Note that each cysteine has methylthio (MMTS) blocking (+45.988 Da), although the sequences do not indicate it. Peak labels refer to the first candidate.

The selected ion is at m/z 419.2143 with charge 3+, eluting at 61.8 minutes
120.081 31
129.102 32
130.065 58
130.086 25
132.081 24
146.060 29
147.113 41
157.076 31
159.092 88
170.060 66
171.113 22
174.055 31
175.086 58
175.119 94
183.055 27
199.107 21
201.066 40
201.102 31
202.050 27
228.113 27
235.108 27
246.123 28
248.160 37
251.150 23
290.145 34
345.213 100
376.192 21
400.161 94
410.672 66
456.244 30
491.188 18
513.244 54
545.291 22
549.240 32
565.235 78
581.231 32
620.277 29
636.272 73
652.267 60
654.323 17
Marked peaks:
| m/z | ion |
|---|---|
| 345.213 | y3 |
| 400.161 | b3 |
| 513.244 | b4 |
| 147.113 | y1 |
| 248.160 | y2 |
| 129.102 | y1-H2O |
| 120.081 | imm F |
| 456.244 | y4-H2O |
| 235.108 | a2 |
| 130.086 | y1-NH3 |
| 545.291 | y5 |
Candidates, best first: {"DFHLPTAEPTK": "99%"}
Calculated mass: 1254.6245 Da
Error: -2.7 ppm
Intensity explained: 29%

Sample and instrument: The analysed material came from Marchantia polymorpha. Proteins were cut into peptides with trypsin. Spectra from Orbitrap Exploris 480, fragmentation method HCD.